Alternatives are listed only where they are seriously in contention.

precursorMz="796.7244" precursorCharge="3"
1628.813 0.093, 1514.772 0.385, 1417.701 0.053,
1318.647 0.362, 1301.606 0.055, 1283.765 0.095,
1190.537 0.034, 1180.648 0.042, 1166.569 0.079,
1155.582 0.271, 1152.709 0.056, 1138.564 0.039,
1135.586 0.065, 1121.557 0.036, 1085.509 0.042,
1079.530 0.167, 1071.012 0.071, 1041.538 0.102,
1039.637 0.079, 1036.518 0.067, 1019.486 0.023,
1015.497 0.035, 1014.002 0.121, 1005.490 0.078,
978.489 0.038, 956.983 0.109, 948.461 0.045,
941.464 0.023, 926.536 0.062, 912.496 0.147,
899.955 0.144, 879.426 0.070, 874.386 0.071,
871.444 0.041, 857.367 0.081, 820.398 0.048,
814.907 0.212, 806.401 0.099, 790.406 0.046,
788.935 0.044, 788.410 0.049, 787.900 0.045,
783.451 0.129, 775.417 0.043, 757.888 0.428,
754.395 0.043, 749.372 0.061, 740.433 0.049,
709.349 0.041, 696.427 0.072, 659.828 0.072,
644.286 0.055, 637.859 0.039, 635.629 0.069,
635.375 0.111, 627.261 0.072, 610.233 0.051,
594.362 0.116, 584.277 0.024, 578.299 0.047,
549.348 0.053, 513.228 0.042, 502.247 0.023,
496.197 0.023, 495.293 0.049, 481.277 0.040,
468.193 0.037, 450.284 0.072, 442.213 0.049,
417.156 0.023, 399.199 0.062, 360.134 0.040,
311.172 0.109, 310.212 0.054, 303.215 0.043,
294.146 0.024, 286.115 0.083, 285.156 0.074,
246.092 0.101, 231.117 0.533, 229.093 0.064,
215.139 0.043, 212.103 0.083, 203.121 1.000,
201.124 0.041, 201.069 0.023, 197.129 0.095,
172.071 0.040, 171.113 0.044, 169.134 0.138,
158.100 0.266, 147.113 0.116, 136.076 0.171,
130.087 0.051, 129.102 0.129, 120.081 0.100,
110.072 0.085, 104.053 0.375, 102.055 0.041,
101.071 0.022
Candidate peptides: {"MVMNNGLNPVYNEESFVFRK": 0.99}
Modifications: none; Calculated monoisotopic mass: 2387.1402 Da; Backbone bonds with an ion: 18 of 19; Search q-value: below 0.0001; Neutral mass: 2387.151 Da
Marked peaks: 102.055 [immonium E], 104.053 [immonium M], 120.081 [immonium F], 129.102 [y1-18], 130.087 [y1-17], 136.076 [immonium Y], 147.113 [y1], 169.134 [int PV-28], 171.113 [int GL], 172.071 [int NG], 197.129 [int PV], 203.121 [a2], 212.103 [int NP], 229.093 [int NN], 231.117 [b2], 246.092 [int MN], 285.156 [int NGL], 286.115 [int NNG], 303.215 [y2], 311.172 [int NPV], 360.134 [int MNN], 399.199 [int NNGL], 417.156 [int MNNG], 450.284 [y3], 549.348 [y4], 578.299 [y9^2+], 659.828 [y10^2+], 696.427 [y5], 749.372 [y12-17^2+], 757.888 [y12^2+], 783.451 [y6], 806.401 [y13-17^2+], 814.907 [y13^2+], 857.367 [b8-17], 871.444 [y14^2+], 874.386 [b8], 899.955 [y15^2+], 912.496 [y7], 948.461 [y16-17^2+], 956.983 [y16^2+], 1005.490 [y17-17^2+], 1014.002 [y17^2+], 1041.538 [y8], 1071.012 [y18-17^2+], 1079.530 [y18^2+], 1138.564 [y9-17], 1155.582 [y9], 1301.606 [y10-17], 1318.647 [y10], 1417.701 [y11], 1514.772 [y12], 1628.813 [y13]

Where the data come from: The sample comes from Mus musculus. Sample details: strain: C57BL/10J; extract: SDS lysate, MED FASP LysC and trypsin digest. Cleaved with trypsin. Measured on Q Exactive HF (HCD).